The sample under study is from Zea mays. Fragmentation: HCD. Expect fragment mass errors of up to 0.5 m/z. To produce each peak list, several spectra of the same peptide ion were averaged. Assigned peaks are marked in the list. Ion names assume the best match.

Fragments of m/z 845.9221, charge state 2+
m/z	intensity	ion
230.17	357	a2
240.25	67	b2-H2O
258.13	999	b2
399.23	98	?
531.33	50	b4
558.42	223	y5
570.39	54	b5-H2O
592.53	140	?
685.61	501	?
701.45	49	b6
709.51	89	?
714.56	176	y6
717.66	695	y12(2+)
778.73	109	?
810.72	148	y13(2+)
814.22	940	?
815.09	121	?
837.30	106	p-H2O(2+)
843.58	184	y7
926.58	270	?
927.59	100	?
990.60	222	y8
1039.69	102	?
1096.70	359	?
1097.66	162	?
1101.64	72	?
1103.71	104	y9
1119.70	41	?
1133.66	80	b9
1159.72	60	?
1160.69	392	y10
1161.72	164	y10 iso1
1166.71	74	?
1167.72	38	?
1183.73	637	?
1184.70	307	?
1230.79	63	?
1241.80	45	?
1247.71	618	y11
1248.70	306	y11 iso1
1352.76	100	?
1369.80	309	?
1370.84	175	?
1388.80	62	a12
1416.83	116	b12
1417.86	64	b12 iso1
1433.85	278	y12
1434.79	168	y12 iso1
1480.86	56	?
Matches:
* AWWSGLM(+15.99)ERPSVQK (high)
Molecular formula: C76H115N21O21S
Theoretical neutral mass: 1689.8297 Da
Protein match: Glutathione S-transferase 1 (GST1, P12653)
Position in protein: 192-205
Order taken from the database: P10-V12, Q13-K14